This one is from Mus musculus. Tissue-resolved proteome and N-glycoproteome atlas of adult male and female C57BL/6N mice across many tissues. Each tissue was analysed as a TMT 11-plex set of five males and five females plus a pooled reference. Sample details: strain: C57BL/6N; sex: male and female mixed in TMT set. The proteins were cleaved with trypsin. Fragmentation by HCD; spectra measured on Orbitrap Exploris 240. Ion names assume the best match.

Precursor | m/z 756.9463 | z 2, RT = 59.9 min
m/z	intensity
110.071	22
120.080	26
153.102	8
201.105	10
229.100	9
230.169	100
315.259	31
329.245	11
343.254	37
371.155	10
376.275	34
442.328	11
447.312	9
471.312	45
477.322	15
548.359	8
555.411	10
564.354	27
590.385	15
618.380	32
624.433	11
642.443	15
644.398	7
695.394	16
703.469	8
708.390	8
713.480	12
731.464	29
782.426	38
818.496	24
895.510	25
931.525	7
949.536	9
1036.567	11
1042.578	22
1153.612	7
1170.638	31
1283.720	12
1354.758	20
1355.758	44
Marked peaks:
376.275	y1
477.322	y2
564.354	y3
695.394	y4
782.426	y5
895.510	y6
1042.578	y7
1170.638	y8
343.254	b1
471.312	b2
618.380	b3
731.464	b4
818.496	b5
949.536	b6
1036.567	b7
1153.612	y8-NH3
931.525	b6-H2O
315.259	a1
590.385	a3
703.469	a4
120.080	F immonium
230.169	whole tag
Possible identities: {"[+229.1629]-IQFLSMSTK[+229.1629]": "99%"}
Modified residues: a TMT 6/10/11-plex tag on the N-terminus and a TMT 6/10/11-plex tag on K9; Chemical formula: C63[13C]8H119N13[15N]2O18S; Mass error: -0.5 ppm; Share of listed intensity explained: 72%; Bonds covered: 8 of 8; Observed mass: 1511.878 Da; Order not fixed by the main ion series: none